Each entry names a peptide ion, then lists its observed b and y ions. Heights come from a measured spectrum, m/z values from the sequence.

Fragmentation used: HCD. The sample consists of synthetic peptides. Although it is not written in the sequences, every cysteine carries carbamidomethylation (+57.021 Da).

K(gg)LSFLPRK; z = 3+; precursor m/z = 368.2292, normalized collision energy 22
- 147.11 (20) = y1
- 200.64 (110) = y3 2+
- 257.18 (40) = y4 2+
- 330.71 (60) = y5 2+
- 356.23 (70) = b2
- 374.23 (220) = y6 2+
- 400.27 (1000) = y3
- 430.77 (160) = y7 2+
- 443.26 (90) = b3
- 513.35 (170) = y4
- 590.33 (310) = b4
- 660.42 (120) = y5
- 703.41 (20) = b5
- 747.45 (220) = y6
- 860.54 (70) = y7

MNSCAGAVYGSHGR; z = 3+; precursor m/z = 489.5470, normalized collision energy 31
- 175.12 (60) = y1
- 232.14 (80) = y2
- 246.09 (210) = b2
- 257.13 (60) = y5 2+
- 333.12 (130) = b3
- 338.66 (270) = y6 2+
- 369.20 (90) = y3
- 388.20 (90) = y7 2+
- 423.71 (40) = y8 2+
- 452.23 (180) = y9 2+
- 456.23 (110) = y4
- 487.74 (190) = y10 2+
- 513.25 (700) = y5
- 567.76 (150) = y11 2+
- 611.28 (160) = y12 2+
- 668.30 (130) = y13 2+
- 676.32 (1000) = y6
- 692.25 (30) = b7
- 775.38 (240) = y7
- 846.42 (80) = y8
- 903.44 (310) = y9
- 974.48 (210) = y10

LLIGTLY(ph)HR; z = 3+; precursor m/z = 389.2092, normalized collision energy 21
- 175.12 (10) = y1
- 227.18 (210) = b2
- 312.18 (40) = y2
- 334.65 (30) = y4 2+
- 385.17 (120) = y5 2+
- 413.68 (410) = y6 2+
- 470.23 (1000) = y7 2+
- 526.77 (240) = y8 2+
- 555.21 (80) = y3
- 668.29 (60) = y4
- 769.34 (40) = y5
- 826.36 (170) = y6

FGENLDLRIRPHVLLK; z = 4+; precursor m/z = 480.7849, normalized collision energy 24
- 147.11 (30) = y1
- 205.10 (60) = b2
- 415.62 (410) = y10 3+
- 491.65 (20) = y12 3+
- 529.67 (90) = y13 3+
- 554.31 (20) = b14 3+
- 572.68 (310) = y14 3+
- 591.69 (1000) = y15 3+
- 676.29 (60) = b6
- 774.43 (10) = b13 2+
- 830.97 (20) = b14 2+

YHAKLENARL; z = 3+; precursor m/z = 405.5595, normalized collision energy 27
- 132.10 (18) = y1
- 288.20 (18) = y2
- 301.13 (564) = b2
- 307.18 (36) = b5 2+
- 358.21 (36) = y6 2+
- 359.24 (146) = y3
- 371.70 (55) = b6 2+
- 372.17 (73) = b3
- 422.26 (109) = y7 2+
- 457.77 (1000) = y8 2+
- 473.28 (455) = y4
- 500.26 (18) = b4
- 526.30 (837) = y9 2+
- 602.33 (382) = y5
- 715.41 (491) = y6
- 843.50 (127) = y7
- 914.54 (73) = y8